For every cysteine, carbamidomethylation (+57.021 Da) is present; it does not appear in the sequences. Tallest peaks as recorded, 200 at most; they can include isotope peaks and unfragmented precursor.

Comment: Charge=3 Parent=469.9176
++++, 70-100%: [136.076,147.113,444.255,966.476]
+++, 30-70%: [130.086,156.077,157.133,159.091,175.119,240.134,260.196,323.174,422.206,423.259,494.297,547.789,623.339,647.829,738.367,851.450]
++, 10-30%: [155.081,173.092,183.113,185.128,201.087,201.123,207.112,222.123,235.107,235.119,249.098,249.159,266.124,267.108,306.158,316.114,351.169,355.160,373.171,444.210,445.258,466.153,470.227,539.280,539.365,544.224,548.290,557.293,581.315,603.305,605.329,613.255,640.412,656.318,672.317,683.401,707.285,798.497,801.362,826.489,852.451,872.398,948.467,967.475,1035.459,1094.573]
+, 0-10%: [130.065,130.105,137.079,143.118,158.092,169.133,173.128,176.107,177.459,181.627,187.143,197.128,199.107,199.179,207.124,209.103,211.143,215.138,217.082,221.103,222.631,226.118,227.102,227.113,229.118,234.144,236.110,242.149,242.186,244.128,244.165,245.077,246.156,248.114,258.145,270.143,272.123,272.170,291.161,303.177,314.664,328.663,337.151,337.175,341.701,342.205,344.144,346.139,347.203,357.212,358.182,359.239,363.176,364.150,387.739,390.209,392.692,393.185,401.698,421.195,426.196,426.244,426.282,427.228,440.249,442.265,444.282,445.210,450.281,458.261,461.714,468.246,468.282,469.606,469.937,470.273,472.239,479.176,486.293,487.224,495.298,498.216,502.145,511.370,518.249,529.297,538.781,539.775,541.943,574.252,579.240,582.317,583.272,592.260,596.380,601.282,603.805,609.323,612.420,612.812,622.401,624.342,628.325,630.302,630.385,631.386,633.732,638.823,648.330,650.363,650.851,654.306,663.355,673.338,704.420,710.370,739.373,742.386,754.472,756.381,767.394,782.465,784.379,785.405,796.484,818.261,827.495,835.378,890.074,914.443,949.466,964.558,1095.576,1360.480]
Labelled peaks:
147.113	y1
260.196	y2
423.259	y3
494.297	y4
623.339	y5
738.367	y6
851.450	y7
966.476	y8
1094.573	y9
547.789	y9^2
647.829	y11^2
185.128	b2
442.265	b4
557.293	b5
785.405	b7
914.443	b8
130.086	y1-NH3
242.186	y2-H2O
605.329	y5-H2O
948.467	y8-H2O
538.781	y9-H2O^2
603.305	y10-H2O^2
638.823	y11-H2O^2
539.280	b5-H2O
270.143	b5-H2O^2
767.394	b7-H2O
157.133	a2
529.297	a5
173.092	int AE-CO
201.087	int AE
201.123	int DL-CO
207.112	int AY-CO
217.082	int DE-CO
229.118	int DL
235.107	int AY
240.134	int EK-H2O
244.128	int KD
245.077	int DE
258.145	int EK
316.114	int DEA
344.144	int DLD
346.139	int EAY-H2O
355.160	int EKD-H2O
357.212	int KDL
364.150	int EAY
373.171	int EKD
444.210	int AEKD
472.239	int KDLD
479.176	int DEAY
136.076	imm(Y)
137.079	imm(Y)+i
236.110	int AY+i
445.210	int AEKD+i
495.298	y4+i
548.290	y9^2+i
603.805	y10-H2O^2+i
624.342	y5+i
648.330	y11^2+i
739.373	y6+i
852.451	y7+i
949.466	y8-H2O+i
967.475	y8+i
1095.576	y9+i
Match: LAEKDLDEAYLK
Probability correct: 99%
Elemental formula: C63H102N14O22
Theoretical neutral mass: 1406.7293 Da
Backbone bonds with an ion: 11 of 11
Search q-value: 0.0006
Observed mass: 1406.731 Da
Residues whose order the peaks leave open: none

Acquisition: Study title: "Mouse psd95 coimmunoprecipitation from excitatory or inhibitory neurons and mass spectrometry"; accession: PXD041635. The sample was sourced from Mus musculus. The sample: genotype: PSD95-GFP knock-in, Cre in CaMKII excitatory neurons; neuron type: excitatory; extract: GFP nanobody pull-down of PSD95 complexes. Protease for the digest: trypsin. MS instrument: LTQ | fragmentation: HCD.